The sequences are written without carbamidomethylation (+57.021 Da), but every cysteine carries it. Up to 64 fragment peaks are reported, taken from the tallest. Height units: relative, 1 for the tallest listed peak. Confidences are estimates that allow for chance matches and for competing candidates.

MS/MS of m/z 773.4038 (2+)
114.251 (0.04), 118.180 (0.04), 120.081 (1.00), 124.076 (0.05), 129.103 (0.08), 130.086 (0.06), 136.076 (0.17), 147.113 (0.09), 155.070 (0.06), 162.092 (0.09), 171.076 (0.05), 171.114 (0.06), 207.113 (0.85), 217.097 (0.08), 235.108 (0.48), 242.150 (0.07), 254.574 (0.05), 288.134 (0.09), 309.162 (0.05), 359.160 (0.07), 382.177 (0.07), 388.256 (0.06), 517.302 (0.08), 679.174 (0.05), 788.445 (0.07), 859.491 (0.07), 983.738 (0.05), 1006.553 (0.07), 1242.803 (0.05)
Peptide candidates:
1) SFFSAFAGLTEQIK (confident, 99%)
Chemical formula: C73H108N16O21 | Precursor mass error: +3.6 ppm | Matched intensity: 77% | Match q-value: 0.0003 | Precursor neutral mass: 1544.793 Da | Order taken from the database: S1-F2, S4-A5, G8-T10, Q12-I13
Fragment annotation:
147.113 → y_1
388.256 → y_3
517.302 → y_4
788.445 → y_7
859.491 → y_8
1006.553 → y_9
235.108 → b_2
382.177 → b_3
129.103 → y_1-H2O
130.086 → y_1-NH3
217.097 → b_2-H2O
207.113 → a_2
171.114 → int. GL
242.150 → int. QI
120.081 → imm F

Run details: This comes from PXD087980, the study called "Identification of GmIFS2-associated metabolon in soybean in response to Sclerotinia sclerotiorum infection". Source species: Glycine max. Sample details: strain: Williams 82; material: stem; genotype: GmIFS2-YFP transgenic; treatment: Sclerotinia sclerotiorum infection; extract: anti-GFP co-immunoprecipitation. The protein sample was treated with trypsin for digestion. Instrument: Q Exactive.